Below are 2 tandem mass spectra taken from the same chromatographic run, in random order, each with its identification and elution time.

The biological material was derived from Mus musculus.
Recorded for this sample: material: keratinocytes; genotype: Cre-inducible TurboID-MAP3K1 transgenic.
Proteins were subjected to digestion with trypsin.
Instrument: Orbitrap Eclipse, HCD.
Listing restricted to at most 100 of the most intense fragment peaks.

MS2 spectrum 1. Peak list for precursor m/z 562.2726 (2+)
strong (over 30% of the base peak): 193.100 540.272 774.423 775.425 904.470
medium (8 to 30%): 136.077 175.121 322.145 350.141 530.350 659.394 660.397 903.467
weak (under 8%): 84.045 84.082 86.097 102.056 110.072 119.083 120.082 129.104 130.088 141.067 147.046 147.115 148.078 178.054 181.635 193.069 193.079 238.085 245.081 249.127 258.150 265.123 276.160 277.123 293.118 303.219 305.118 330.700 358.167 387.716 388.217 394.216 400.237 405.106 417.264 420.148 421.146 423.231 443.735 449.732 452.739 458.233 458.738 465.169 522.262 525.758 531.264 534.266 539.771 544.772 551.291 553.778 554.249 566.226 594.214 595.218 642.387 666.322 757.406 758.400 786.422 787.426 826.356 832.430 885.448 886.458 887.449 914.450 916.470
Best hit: (cam)-YEDEINKR (strong)
Ions assigned: imm E-H2O at 84.045 | imm K-NH3 at 84.082 | imm L/I at 86.097 | imm E at 102.056 | imm Y at 136.077 | y(1) at 175.121 | a(1) at 193.100 | internal-ED at 245.081 | y(2) at 303.219 | a(2) at 322.145 | b(2) at 350.141 | internal-DEI at 358.167 | y(6) 2+ at 387.716 | y(3)-NH3 at 400.237 | y(3) at 417.264 | b(3) at 465.169 | y(4) at 530.350 | b(4) at 594.214 | y(5) at 659.394 | y(6) at 774.423 | y(7) at 903.467
Eluted at 18.3 min

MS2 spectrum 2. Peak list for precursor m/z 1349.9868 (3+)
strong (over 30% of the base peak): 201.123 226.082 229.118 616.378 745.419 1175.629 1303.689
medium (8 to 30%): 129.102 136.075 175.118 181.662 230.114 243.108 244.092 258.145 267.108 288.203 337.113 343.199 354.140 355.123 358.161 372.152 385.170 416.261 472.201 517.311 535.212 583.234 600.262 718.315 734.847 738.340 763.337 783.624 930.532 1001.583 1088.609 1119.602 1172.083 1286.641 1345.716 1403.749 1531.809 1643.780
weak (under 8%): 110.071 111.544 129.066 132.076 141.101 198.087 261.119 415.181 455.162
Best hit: DIENQYETQITQIEHEVSSSGQEVQSSAK(cam)EVTQLR (strong); DIENQYETQITQIEHEVSSSGQEVQSSAKE(cam)VTQLR (very weak)
Ions assigned, taking the likeliest candidate: imm H at 110.071 | imm Y at 136.075 | y(1) at 175.118 | a(2) at 201.123 | internal-EN-H2O at 226.082 | b(2) at 229.118 | internal-TQ at 230.114 | internal-NQ at 243.108 | internal-EN at 244.092 | internal-EH at 267.108 | y(2) at 288.203 | internal-TQI at 343.199 | internal-ENQ-H2O at 354.140 | b(3) at 358.161 | internal-ENQ at 372.152 | y(3) at 416.261 | b(4) at 472.201 | y(4) at 517.311 | internal-ENQY at 535.212 | b(5)-NH3 at 583.234 | b(5) at 600.262 | y(5) at 616.378 | y(6) at 745.419 | b(6) at 763.337 | y(7) at 930.532 | y(8) at 1001.583 | y(9) at 1088.609 | y(21) 2+ at 1172.083 | y(10) at 1175.629 | y(11) at 1303.689 | y(13) at 1531.809
Eluted at 69.2 min